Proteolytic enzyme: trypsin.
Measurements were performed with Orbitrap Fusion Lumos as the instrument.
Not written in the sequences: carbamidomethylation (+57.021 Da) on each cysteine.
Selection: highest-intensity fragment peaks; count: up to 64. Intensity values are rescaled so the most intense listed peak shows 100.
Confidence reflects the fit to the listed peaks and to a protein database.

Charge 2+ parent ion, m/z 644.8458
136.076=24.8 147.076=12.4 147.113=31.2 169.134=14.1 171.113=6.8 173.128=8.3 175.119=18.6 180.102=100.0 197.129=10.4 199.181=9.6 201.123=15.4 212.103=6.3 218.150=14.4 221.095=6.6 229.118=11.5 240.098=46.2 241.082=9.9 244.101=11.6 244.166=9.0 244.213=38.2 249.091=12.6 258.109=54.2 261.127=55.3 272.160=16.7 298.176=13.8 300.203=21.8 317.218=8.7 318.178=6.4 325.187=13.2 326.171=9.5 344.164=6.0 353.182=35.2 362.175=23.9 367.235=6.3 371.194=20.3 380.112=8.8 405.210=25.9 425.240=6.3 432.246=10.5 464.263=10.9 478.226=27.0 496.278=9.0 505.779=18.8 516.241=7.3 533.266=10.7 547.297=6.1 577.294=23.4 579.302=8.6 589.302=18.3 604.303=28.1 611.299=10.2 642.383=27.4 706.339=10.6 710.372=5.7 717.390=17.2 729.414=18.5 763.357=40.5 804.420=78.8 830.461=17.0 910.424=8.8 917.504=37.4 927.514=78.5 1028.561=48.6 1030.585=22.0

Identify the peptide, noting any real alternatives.
IM(+15.99)TPTSPIDVAK 0.99

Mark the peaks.
147.113,y1
218.150,y2
317.218,y3
432.246,y4
642.383,y6
729.414,y7
830.461,y8
927.514,y9
464.263,y9^2
1028.561,y10
261.127,b2
362.175,b3
201.123,y2-NH3
505.779,y10-H2O^2
579.302,y11-H2O^2
197.129,b2-CH4SO
298.176,b3-CH4SO
344.164,b3-H2O
496.278,b5-CH4SO
326.171,PID internal
425.240,PIDV internal

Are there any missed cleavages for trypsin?
No, none.

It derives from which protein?
Signal recognition particle receptor alpha subunit, putative (EHI_200840, C4M3Y9), residues 260 to 271.